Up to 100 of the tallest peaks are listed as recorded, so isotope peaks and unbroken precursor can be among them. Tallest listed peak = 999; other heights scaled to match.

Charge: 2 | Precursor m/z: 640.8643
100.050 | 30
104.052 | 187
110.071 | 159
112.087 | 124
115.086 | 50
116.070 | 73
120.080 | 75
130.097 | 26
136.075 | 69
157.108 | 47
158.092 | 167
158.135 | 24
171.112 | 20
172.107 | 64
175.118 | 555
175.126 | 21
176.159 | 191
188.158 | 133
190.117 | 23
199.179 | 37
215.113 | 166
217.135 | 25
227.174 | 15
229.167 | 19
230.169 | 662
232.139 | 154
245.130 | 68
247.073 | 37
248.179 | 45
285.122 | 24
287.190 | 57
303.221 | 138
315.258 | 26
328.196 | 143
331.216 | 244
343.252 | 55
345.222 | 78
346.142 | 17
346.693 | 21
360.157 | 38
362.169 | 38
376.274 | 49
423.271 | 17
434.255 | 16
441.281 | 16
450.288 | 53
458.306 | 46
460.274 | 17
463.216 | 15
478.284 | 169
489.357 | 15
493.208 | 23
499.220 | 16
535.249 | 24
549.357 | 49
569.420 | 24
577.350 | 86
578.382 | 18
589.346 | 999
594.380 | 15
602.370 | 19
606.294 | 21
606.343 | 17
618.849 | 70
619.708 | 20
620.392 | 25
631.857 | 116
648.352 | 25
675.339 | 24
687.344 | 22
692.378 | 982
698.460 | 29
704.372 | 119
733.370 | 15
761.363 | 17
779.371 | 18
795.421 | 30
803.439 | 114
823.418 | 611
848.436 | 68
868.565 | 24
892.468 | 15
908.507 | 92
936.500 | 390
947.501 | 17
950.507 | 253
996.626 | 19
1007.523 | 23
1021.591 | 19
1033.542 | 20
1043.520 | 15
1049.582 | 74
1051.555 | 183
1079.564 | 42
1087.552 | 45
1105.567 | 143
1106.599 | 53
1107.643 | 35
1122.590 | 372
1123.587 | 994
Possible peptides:
- [TMT6plex]-TFVDMLIGR [very strong, 99%]
PTMs: a TMT 6/10/11-plex tag on the N-terminus | Chemical formula: C55[13C]4H98N13[15N]O15S | Mass error: -1.6 ppm | Cleavages seen: 8 of 8 | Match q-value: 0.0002 | Source protein: WASH complex subunit strumpellin (NEMVEDRAFT_v1g105068, A7S567) | Species: Nematostella vectensis | Order not shown by the fragments: none
Fragment matches: 104.052 Imm-M, 112.087 Imm-R-NH3, 120.080 Imm-F, 157.108 y1-H2O, 158.092 y1-NH3, 171.112 int(IG), 175.118 y1, 199.179 int(LI-CO), 215.113 y2-NH3, 217.135 int(ML-CO), 227.174 int(LI), 230.169 whole tag, 232.139 y2, 245.130 int(ML), 247.073 int(DM), 303.221 a1, 328.196 y3-NH3, 331.216 b1, 345.222 y3, 346.142 int(VDM), 360.157 int(DML), 362.169 int(FVD), 441.281 y4-NH3, 450.288 a2, 458.306 y4, 460.274 b2-H2O, 478.284 b2, 493.208 int(FVDM), 549.357 a3, 577.350 b3, 589.346 y5, 631.857 p-H2O++, 687.344 y6-NH3, 692.378 b4, 704.372 y6, 795.421 a5, 803.439 y7, 823.418 b5, 908.507 a6, 936.500 b6, 950.507 y8, 1021.591 a7, 1049.582 b7, 1106.599 b8

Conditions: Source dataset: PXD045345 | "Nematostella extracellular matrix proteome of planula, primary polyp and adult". Taxon: Nematostella vectensis. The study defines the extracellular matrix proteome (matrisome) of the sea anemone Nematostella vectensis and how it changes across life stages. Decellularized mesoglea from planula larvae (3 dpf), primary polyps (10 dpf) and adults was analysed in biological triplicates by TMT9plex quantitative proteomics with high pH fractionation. Experimental condition: material: decellularized mesoglea (extracellular matrix). The sample was digested using trypsin. Acquired on Q Exactive.